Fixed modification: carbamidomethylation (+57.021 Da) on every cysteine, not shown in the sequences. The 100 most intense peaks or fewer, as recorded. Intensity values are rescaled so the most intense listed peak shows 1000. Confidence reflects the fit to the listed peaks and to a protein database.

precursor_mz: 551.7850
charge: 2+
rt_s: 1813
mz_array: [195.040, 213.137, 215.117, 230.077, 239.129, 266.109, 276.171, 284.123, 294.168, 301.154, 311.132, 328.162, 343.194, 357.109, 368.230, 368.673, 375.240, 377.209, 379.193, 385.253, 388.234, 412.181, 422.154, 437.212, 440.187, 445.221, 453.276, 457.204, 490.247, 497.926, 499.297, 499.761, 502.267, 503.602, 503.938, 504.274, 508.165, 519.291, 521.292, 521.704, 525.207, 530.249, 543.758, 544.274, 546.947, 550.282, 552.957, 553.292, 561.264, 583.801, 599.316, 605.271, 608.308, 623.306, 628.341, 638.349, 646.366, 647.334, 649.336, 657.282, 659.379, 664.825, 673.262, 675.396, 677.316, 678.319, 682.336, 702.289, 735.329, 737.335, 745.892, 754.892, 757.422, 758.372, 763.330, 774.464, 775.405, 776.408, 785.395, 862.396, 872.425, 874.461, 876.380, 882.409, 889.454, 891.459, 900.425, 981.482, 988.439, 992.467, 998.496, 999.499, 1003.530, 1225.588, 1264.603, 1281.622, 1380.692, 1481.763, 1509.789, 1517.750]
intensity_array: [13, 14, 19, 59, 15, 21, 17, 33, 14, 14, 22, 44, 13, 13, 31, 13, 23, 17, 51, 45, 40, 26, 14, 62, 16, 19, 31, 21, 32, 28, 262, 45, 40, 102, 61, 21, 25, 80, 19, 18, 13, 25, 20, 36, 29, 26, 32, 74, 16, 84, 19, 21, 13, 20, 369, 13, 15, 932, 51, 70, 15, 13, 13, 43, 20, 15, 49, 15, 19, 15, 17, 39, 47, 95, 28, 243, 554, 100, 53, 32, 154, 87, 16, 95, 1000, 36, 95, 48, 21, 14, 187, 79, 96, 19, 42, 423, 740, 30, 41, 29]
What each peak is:
385.25,y3 +PIR
499.30,y4 +N
628.34,y5 +E
775.41,y6 +F
889.45,y7 +N
445.22,y7++
328.16,b3 +NVN
368.23,y3-NH3
758.37,y6-NH3
872.43,y7-NH3
311.13,b3-NH3
776.41,y6 iso1
Proposed sequence: NVNFENPIR
Assignment confidence: very strong, 99%
Alternative assignments: none
Modified residues: none
Molecular formula: C48H75N15O15
Calculated monoisotopic mass: 1101.5567 Da
Mass error: -1.1 ppm
Matched intensity: 34%
Source protein: Outer membrane cobalamin receptor protein (SAMN05444388_102490, A0A1M5JE59)
Species: Flavobacterium johnsoniae
Measured neutral mass: 1101.555 Da
Residues the ladder does not order: N1-V2, P7-R9
Likely co-fragmented peptide: DNVQPLMMR, 2+, precursor 552.27. Ions: b2 230.08, b4 457.20, y4 550.28, y5 647.33, y7 874.46

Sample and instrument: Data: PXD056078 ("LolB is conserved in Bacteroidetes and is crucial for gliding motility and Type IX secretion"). The biological material was derived from Flavobacterium johnsoniae. The enzyme used for digestion was trypsin. The mass spectrometer was timsTOF Pro.